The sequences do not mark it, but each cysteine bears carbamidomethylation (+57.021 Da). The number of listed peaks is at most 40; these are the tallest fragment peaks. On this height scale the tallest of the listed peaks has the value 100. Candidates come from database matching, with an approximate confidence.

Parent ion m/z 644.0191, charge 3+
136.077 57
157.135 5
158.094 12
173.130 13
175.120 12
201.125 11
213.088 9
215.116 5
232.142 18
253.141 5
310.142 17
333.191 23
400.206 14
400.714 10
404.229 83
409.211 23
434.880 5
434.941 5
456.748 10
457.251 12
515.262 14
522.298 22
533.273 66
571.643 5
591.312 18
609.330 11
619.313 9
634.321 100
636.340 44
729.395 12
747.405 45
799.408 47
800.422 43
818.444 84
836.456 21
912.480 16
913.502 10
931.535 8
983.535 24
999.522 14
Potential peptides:
#1 LSPPDVINYLALTEATGR 0.99
Modifications: none; Calculated mass: 1929.0207 Da; Precursor mass error: +7.6 ppm; Cleavages seen: 12 of 17; From protein: Pleckstrin homology domain-containing family S member 1 (PLEKHS1, Q5SXH7); Observed mass: 1929.035 Da
Labelled peaks:
136.08  imm Y
158.09  y(1)-17
173.13  a(2)
175.12  y(1)
201.13  b(2)
213.09  internal PD
215.12  y(2)-17
232.14  y(2)
310.14  internal PPD
333.19  y(3)
404.23  y(4)
409.21  internal PPDV
515.26  y(5)-18
522.30  internal PPDVI
533.27  y(5)
591.31  b(6)-18
609.33  b(6)
634.32  y(6)
636.34  internal PPDVIN
729.40  y(7)-18
747.41  y(7)
818.44  y(8)
836.46  b(8)
931.54  y(9)
999.52  b(9)

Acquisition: The analysed material came from Homo sapiens. Frag. method: HCD.